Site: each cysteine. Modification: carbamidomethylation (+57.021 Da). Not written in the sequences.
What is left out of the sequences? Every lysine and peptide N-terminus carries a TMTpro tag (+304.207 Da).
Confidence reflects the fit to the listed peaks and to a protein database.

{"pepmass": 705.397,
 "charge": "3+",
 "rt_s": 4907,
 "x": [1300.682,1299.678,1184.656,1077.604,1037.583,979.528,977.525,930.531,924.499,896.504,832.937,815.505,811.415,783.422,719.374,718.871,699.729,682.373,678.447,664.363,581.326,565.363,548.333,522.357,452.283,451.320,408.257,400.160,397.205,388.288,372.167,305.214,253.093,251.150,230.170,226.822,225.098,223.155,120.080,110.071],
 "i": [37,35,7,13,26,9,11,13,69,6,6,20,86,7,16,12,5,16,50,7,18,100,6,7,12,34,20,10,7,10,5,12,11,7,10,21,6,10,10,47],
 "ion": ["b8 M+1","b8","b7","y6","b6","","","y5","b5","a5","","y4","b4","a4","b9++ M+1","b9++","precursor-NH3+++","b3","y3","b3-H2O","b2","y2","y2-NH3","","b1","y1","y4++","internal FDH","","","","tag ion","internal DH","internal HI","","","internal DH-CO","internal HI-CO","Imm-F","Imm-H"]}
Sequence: FETEIIFDHINK
Posterior probability: 99%
Modified residues: only the fixed ones; Backbone bonds with an ion: 11 of 11; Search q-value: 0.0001; Observed mass: 2113.169 Da

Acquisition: The protease here was trypsin. MS used: Orbitrap Fusion Lumos.